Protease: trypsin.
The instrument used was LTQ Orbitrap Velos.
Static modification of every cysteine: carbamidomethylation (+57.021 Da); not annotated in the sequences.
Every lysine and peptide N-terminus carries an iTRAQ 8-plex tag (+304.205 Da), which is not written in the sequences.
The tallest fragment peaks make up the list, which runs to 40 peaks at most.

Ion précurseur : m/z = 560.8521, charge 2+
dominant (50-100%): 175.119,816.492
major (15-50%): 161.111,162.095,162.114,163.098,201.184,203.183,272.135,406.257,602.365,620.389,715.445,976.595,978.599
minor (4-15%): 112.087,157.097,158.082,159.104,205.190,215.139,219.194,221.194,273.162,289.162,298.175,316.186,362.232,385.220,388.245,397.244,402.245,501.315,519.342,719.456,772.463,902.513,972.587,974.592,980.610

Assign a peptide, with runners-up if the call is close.
#1 TITVINR (confidence 99%)

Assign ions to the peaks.
y1+ at 175.119 | y2+ at 289.162 | y3+ at 402.245 | y4+ at 501.315 | y5+ at 602.365 | y6+ at 715.445 | b1+ at 406.257 | b2+ at 519.342 | b3+ at 620.389 | b4+ at 719.456 | y2-NH3+ at 272.135 | y3-NH3+ at 385.220 | Imm-R-NH3 at 112.087